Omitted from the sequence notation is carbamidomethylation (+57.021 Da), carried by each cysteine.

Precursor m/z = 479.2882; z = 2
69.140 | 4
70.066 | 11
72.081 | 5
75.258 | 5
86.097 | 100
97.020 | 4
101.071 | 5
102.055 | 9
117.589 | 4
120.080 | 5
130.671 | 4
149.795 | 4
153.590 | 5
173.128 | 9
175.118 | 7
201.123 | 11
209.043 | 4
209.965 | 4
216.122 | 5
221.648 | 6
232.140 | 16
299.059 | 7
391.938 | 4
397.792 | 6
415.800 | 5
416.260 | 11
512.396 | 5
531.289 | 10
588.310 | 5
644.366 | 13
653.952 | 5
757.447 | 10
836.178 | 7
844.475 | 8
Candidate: ISILDALGR - very strong, 99%
Modifications: none
Calculated monoisotopic mass: 956.5655 Da
Mass error: -3.8 ppm
Cleavages seen: 7 of 8
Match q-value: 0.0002
Protein match: Molybdopterin molybdenumtransferase (moeA, A0A0K2GGH8)
Protein positions: 32-40
Species: Nitrospira moscoviensis
Residues whose order the peaks leave open: A6-L7
Fragment matches: 86.097 (immonium L/I), 173.128 (a2), 175.118 (y1), 201.123 (b2), 232.140 (y2), 416.260 (y4), 531.289 (y5), 644.366 (y6), 757.447 (y7), 844.475 (y8)

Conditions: The origin of the sample is Nitrospira moscoviensis. Sample conditions: run type: fraction series; strain: M-1; genome: NZ_CP011801.1; material: cells; medium: NOB mineral salts medium with nitrite; setting: membrane bioreactor, steady state; extract: soluble protein fraction, high pH reversed-phase fractionated; fraction: high pH fraction 5. Enzyme used for proteolysis: trypsin. Spectra were acquired on Q Exactive.